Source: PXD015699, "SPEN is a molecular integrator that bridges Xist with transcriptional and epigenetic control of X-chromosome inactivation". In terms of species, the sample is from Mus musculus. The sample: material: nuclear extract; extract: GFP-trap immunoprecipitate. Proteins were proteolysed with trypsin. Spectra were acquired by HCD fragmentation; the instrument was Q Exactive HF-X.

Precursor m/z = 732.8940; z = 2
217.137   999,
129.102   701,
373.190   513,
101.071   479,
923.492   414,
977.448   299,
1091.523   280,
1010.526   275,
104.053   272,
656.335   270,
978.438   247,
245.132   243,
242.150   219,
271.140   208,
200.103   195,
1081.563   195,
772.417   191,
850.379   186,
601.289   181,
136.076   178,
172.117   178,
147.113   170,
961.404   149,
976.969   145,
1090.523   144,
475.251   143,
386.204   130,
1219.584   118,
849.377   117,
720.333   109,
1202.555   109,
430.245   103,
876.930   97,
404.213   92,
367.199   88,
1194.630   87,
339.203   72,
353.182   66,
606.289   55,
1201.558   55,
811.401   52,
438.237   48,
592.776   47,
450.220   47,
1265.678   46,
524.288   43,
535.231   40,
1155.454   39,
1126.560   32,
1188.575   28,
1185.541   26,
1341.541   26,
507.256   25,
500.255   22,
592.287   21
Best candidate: QAALASPAVPEPSAR (prob. 99%)
Modifications: none
Mass error: +0.1 ppm
Intensity explained: 25%
Backbone bonds with an ion: 7 of 14
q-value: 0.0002
Marked peaks:
- 101.071: a1
- 200.103: b2
- 271.140: b3
- 367.199: b4-17
- 430.245: y4
- 438.237: b5-17
- 524.288: b6-18
- 656.335: y6
- 923.492: y9
- 1010.526: y10
- 1081.563: y11
- 1265.678: y13
Apparently also in the isolation window: MIQIQENMAEQK/2 at m/z 731.86, with y1 147.113, b2 245.132, b3 373.190, y3 404.213, y4 475.251, y5 606.289, y6 720.333, y7 849.377, y9 1090.523